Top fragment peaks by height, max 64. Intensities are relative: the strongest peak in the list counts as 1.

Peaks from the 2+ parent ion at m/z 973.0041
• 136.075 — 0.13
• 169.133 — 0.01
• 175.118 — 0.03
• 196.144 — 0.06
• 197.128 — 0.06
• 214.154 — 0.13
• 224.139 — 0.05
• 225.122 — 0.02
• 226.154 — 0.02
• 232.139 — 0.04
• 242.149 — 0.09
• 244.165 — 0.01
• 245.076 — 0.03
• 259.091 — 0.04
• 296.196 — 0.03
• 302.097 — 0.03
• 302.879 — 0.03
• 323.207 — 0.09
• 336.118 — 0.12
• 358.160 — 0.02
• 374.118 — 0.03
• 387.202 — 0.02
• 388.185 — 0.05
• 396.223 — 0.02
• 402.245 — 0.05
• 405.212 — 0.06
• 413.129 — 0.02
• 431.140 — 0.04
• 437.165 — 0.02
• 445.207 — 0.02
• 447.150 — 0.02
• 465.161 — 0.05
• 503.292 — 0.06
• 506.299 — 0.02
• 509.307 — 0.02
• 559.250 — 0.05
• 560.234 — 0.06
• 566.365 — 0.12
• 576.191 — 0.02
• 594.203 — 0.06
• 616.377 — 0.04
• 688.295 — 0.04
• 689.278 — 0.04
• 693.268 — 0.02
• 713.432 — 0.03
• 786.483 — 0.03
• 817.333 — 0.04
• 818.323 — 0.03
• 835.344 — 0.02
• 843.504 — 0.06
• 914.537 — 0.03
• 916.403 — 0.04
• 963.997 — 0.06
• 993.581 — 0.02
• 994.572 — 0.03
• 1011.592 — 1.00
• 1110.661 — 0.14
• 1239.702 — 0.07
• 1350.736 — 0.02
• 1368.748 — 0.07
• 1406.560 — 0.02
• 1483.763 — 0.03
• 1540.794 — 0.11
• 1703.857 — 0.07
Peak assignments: 175.118 y1, 232.139 y2, 402.245 y4, 503.292 y5, 616.377 y6, 786.483 y8, 843.504 y9, 914.537 y10, 1011.592 y11, 506.299 y11++, 1110.661 y12, 1239.702 y13, 1368.748 y14, 1483.763 y15, 1540.794 y16, 1703.857 y17, 242.149 b2, 405.212 b3, 835.344 b7, 993.581 y11-H2O, 994.572 y11-NH3, 1350.736 y14-H2O, 224.139 b2-H2O, 225.122 b2-NH3, 387.202 b3-H2O, 388.185 b3-NH3, 445.207 b4-NH3, 559.250 b5-H2O, 560.234 b5-NH3, 688.295 b6-H2O, 689.278 b6-NH3, 817.333 b7-H2O, 818.323 b7-NH3, 916.403 b8-H2O, 214.154 a2, 963.997 parent-H2O++, 169.133 internal VP-CO, 197.128 internal VP, 245.076 internal DE, 259.091 internal EE, 302.097 internal GDE, 336.118 internal YGD, 358.160 internal EEV, 374.118 internal DEE, 396.223 internal PAGGI, 431.140 internal GDEE, 465.161 internal YGDE, 509.307 internal PAGGII, 136.075 immonium Y
Hits:
1) QLYGDEEVPAGGIITGIGR (confidence 99%)
Modified residues: none
Molecular formula: C85H137N23O29
Monoisotopic mass: 1943.9953 Da
Error: -0.8 ppm
Intensity explained: 86%
Cleavages seen: 15 of 18
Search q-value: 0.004
Neutral mass: 1943.994 Da
Order not shown by the fragments: Q1-L2, G12-I13, G16-I17

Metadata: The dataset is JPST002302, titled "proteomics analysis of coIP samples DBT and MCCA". Sampled organism(s): Mus musculus. Experimental condition: genotype: wild type; treatment: anti-MCCA antibody pull-down. Proteins were subjected to digestion with trypsin. Fragmentation: HCD; instrument: Q Exactive.